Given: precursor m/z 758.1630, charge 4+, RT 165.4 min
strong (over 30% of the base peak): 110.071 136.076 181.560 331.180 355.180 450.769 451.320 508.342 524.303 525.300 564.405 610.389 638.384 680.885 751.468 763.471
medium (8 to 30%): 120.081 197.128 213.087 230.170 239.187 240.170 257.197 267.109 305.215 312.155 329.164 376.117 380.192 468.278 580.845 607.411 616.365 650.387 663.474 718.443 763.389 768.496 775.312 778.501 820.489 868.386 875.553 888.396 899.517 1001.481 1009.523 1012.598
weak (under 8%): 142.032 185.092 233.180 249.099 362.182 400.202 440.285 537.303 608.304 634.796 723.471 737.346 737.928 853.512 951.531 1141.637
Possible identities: {"[TMTpro]-MTLLHFLAELC[Carbamidomethyl]ENDYPDVLK[TMTpro]": 0.90}
Modifications: a TMTpro tag on the N-terminus, carbamidomethylation on C11 and a TMTpro tag on K20; Chemical formula: C125[13C]14H219N27[15N]4O39S2; Theoretical neutral mass: 3028.5899 Da; Error: +10.9 ppm; Matched intensity: 34%; Bond coverage: 13 of 19
Ions assigned: 451.32 (y1 +K[TMTpro]); 564.41 (y2 +L); 663.47 (y3 +V); 778.50 (y4 +D); 875.55 (y5 +P); 537.30 (b2 +[TMTpro]-MT); 650.39 (b3 +L); 763.47 (b4 +L); 450.77 (b5++ +H); 524.30 (b6++ +F); 580.85 (b7++ +L); 616.37 (b8++ +A); 680.89 (b9++ +E); 312.16 (int. PDV); 110.07 (H immonium); 120.08 (F immonium); 136.08 (Y immonium); 305.22 (intact tag)

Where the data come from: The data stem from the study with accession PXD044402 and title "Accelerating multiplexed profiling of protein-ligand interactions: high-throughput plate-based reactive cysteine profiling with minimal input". Source species: Homo sapiens. HEK293T lysate (10–20 µg) treated with compounds (50 µM, 1 h), DBIA probe labelling, SP3 one-pot digestion (Lys-C/trypsin), TMT 18-plex labelling, streptavidin enrichment of probe-labelled cysteine peptides, fractionation, Orbitrap Eclipse LC-MS/MS. Conditions of this sample: strain: HEK293T; material: cell lysate; extract: DBIA-labelled cysteine peptides, streptavidin enrichment. Protease used: trypsin. Tandem mass spectra were obtained on Orbitrap Eclipse by means of HCD fragmentation.